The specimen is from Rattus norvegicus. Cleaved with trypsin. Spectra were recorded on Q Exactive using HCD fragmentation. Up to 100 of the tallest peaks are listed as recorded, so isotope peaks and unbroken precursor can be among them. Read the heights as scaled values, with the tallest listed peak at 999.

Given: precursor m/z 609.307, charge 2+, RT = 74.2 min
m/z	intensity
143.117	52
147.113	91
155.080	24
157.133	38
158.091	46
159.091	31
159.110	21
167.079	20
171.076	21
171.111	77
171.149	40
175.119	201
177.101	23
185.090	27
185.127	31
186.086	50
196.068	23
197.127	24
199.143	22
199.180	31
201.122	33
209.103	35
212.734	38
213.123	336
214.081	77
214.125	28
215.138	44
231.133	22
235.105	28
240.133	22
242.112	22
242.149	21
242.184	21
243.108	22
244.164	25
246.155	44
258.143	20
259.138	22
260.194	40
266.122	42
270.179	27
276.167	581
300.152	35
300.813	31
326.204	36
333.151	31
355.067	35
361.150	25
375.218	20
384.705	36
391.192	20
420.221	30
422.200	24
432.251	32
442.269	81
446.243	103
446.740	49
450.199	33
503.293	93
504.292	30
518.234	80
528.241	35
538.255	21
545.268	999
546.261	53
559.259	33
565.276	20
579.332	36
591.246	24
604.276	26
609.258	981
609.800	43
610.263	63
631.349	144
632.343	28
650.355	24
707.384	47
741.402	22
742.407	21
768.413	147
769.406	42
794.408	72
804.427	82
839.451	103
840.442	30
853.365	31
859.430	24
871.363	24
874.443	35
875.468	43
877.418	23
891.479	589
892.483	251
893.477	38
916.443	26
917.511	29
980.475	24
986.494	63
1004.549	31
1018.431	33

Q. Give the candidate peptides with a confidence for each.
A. GSSFAHQASVAR, very strong, 99%

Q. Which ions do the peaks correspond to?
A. 158.091 is y1-NH3, 175.119 is y1, 214.081 is b3-H2O, 246.155 is y2, 361.150 is b4-H2O, 384.705 is y7²⁺, 420.221 is y8²⁺, 422.200 is a5, 432.251 is y4, 450.199 is b5, 503.293 is y5, 504.292 is y5 M+1, 631.349 is y6, 768.413 is y7, 839.451 is y8, 986.494 is y9

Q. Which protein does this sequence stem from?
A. Tripeptidyl-peptidase 1 (Tpp1, Q9EQV6), residues 248 to 259.

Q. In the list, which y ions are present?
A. y1, y2, y4, y5, y6, y7, y8 and y9.

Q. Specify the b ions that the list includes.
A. b5.